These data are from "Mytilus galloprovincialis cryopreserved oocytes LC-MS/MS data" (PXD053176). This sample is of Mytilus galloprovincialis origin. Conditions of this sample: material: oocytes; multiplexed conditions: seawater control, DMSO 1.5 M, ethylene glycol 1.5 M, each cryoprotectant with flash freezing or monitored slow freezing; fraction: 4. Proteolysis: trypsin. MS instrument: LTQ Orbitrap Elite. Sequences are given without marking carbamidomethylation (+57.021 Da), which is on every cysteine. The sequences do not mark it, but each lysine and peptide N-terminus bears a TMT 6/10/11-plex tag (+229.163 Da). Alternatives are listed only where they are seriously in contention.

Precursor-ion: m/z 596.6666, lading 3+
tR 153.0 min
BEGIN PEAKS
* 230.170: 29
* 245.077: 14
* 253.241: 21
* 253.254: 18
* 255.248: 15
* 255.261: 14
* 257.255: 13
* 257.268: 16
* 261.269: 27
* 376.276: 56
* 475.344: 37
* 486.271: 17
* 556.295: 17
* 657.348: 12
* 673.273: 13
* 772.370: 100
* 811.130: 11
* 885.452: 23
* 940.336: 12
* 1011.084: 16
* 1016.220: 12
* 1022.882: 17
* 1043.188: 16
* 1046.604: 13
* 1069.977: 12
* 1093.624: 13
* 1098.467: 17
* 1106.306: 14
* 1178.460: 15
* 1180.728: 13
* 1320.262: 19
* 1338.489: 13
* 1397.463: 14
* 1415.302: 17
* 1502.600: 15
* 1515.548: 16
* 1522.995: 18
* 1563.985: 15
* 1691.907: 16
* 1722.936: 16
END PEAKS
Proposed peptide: YYTDLADELVK
Chance of being right: 0.99
Runners-up: n/a
Modifications: only the fixed ones
Molecular formula: C77[13C]8H132N14[15N]2O25
Theoretical neutral mass: 1786.9759 Da
Source protein: Pyruvate carboxylase (MGAL_10B041924, A0A8B6G4G5)
Residues: 288-298
Marked peaks:
y1 +K 376.276
y2 +V 475.344
b2 +YY 556.295
b3 +T 657.348
b4 +D 772.370
b5 +L 885.452
whole tag 230.170